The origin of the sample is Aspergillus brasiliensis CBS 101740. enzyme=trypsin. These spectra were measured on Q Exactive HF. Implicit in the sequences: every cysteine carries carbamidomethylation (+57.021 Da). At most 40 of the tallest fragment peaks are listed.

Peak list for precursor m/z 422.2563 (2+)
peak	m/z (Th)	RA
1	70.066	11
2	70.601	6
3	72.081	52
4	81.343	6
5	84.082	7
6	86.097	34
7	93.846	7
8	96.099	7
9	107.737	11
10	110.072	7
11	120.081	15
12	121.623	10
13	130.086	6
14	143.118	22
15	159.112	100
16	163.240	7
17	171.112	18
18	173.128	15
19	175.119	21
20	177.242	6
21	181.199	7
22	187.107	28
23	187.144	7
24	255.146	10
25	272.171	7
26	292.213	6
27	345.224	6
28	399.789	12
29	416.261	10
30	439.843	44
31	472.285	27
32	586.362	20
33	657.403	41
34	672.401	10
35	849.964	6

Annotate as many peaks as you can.
y1 +R (175.119), y3 +GL (345.224), y4 +A (416.261), y6 +GI (586.362), y7 +A (657.403), b2 +SV (187.107), a2 (159.112), internal VA-CO (143.118), internal VA (171.112), immonium V (72.081), immonium L/I (86.097)

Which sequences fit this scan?
1. SVAGIAGLR (0.99)

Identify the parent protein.
homoisocitrate dehydrogenase (ASPBRDRAFT_32760, A0A1L9UBG7), residues 180 to 188.

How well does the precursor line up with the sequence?
The calculated m/z is 422.2560, so the error is +0.8 ppm.

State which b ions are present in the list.
b2.

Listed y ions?
y1, y3, y4, y6 and y7.